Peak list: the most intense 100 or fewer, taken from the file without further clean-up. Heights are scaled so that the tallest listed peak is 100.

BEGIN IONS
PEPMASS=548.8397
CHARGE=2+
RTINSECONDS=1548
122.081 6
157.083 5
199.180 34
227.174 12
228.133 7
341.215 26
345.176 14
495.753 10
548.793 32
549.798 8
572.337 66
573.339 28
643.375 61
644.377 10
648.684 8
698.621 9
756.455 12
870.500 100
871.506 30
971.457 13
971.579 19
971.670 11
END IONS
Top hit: IINLAPIQSK, probability 90%
Monoisotopic mass: 1095.6652 Da | Precursor error: -0.3 ppm | Cleavages seen: 4 of 9 | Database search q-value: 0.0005 | Protein match: Uncharacterized protein (SS50377_18679, V6LBK3) | Residues the ladder does not order: P6-K10
Fragment ions: y5+ 572.34, y6+ +A 643.38, y7+ +L 756.46, y8+ +N 870.50, b2+ +II 227.17, b3+ +N 341.22, y3-NH3+ 345.18, a2+ 199.18, int. IN 228.13, y5+ 13C 573.34, y6+ 13C 644.38, y8+ 13C 871.51

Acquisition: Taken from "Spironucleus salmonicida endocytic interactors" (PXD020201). The sample material stems from Spironucleus salmonicida. Experimental condition: extract: native anti-HA co-immunoprecipitation eluate. Digestion protease: trypsin. Acquired on Orbitrap Fusion Lumos.